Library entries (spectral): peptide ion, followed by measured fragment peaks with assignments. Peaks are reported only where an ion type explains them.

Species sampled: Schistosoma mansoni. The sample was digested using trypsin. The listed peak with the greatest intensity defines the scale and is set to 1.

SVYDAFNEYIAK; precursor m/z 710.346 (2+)
[102.055 0.07] = imm E
[120.081 0.61] = imm F
[129.102 0.34] = y1-H2O
[130.087 0.08] = y1-NH3
[136.076 0.87] = imm Y
[147.113 0.18] = y1
[159.113 1.00] = a2
[187.108 0.29] = b2
[200.139 0.21] = y2-H2O
[201.123 0.10] = y2-NH3
[218.150 0.12] = y2
[244.093 0.05] = int NE
[251.103 0.10] = int YD-CO
[279.097 0.22] = int YD
[331.234 0.09] = y3
[350.135 0.09] = int YDA
[407.157 0.11] = int NEY
[494.298 0.10] = y4
[605.329 0.03] = y5-H2O
[623.340 0.04] = y5
[737.384 0.16] = y6
[884.451 0.25] = y7
[955.486 0.25] = y8
[1070.520 0.15] = y9
[1233.578 0.13] = y10
Match confidence: 99%

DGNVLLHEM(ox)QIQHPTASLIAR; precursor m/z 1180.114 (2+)
[175.119 0.25] = y1
[246.155 0.05] = y2
[287.097 0.27] = b3
[358.173 0.17] = a4
[386.166 0.21] = b4
[482.224 0.10] = b5-NH3
[499.251 0.18] = b5
[749.392 0.11] = b7
[828.500 1.00] = y8
[878.430 0.10] = b8
[965.548 0.23] = y9
[1076.596 0.07] = y10-NH3
[1093.596 0.47] = y10
[1148.114 0.05] = p-CH4SO²⁺
[1417.778 0.50] = y13-CH4SO
[1546.820 0.24] = y14-CH4SO
Match confidence: 99%

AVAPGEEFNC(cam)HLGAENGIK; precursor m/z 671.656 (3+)
[141.102 0.09] = int AP-CO
[143.118 1.00] = a2
[147.113 0.31] = y1
[155.081 0.15] = int PG
[159.076 0.04] = int GE-CO
[169.097 0.04] = int AP
[171.113 0.90] = b2
[187.071 0.09] = int GE
[216.134 0.06] = y4²⁺
[242.150 0.14] = b3
[284.124 0.19] = int PGE
[316.114 0.08] = int GEE
[317.218 0.09] = y3
[413.167 0.16] = int PGEE
[414.234 0.03] = y4-NH3
[431.261 0.18] = y4
[463.181 0.03] = int GEEF
[525.227 0.03] = int NC(cam)HL
[560.302 0.08] = y5
[631.341 0.07] = y6
[688.362 0.74] = y7
[801.446 0.51] = y8
[837.881 0.04] = y15²⁺
[938.503 0.31] = y9
[1081.506 0.04] = y10-NH3
[1098.533 0.17] = y10
Match confidence: 99%

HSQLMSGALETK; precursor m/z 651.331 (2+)
[101.071 0.02] = imm Q
[102.055 0.05] = imm E
[110.072 1.00] = imm H
[129.102 0.24] = y1-H2O
[130.086 0.12] = y1-NH3
[147.113 0.14] = y1
[197.103 0.06] = a2
[207.088 0.02] = b2-H2O
[215.139 0.03] = int LE-CO
[216.097 0.08] = int SQ
[225.098 0.36] = b2
[230.150 0.08] = y2-H2O
[243.134 0.04] = int LE
[248.160 0.35] = y2
[329.181 0.07] = int SQL
[335.148 0.04] = b3-H2O
[353.158 0.03] = b3
[359.192 0.11] = y3-H2O
[448.229 0.02] = b4-H2O
[460.222 0.02] = int SQLM
[466.241 0.12] = b4
[490.288 0.07] = y4
[597.284 0.02] = b5
[618.347 0.02] = y6
[705.377 0.09] = y7
[741.329 0.03] = b7
[784.374 0.06] = a8
[794.358 0.08] = b8-H2O
[812.370 0.29] = b8
[836.416 0.14] = y8
[925.452 0.12] = b9
[949.500 0.13] = y9
[1036.484 0.04] = b10-H2O
[1054.502 0.04] = b10
[1060.531 0.04] = y10-NH3
[1077.559 0.08] = y10
[1164.591 0.29] = y11
Match confidence: 99%